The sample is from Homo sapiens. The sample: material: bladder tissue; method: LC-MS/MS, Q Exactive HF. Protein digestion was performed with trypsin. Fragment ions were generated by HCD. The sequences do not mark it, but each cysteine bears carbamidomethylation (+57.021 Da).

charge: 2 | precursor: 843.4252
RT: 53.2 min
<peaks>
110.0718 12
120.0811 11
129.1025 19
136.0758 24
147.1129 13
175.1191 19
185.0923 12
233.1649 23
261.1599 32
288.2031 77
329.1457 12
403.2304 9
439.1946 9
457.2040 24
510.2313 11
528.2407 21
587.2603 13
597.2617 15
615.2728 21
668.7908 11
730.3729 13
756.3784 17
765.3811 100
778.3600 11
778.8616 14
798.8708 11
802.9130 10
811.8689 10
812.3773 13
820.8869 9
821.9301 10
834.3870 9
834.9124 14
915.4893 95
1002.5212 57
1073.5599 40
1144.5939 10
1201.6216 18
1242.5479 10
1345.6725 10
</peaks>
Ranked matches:
1) (+43.01)-LPSGSGAASPTGSAVDIR 99%
Modified residues: carbamylation on the N-terminus; Elemental formula: C69H116N22O27; Monoisotopic mass: 1684.8380 Da; Matched intensity: 61%; Species: Homo sapiens
Ion assignments:
mz,ion
129.10,a1
175.12,y1
185.09,internal PS
288.20,y2
329.15,internal PSGS
403.23,y3
457.20,internal PSGSGA
756.38,y17-H2O++
765.38,y17++
834.91,p-NH3++
915.49,y9
1002.52,y10
1073.56,y11
1144.59,y12
1201.62,y13
1345.67,y15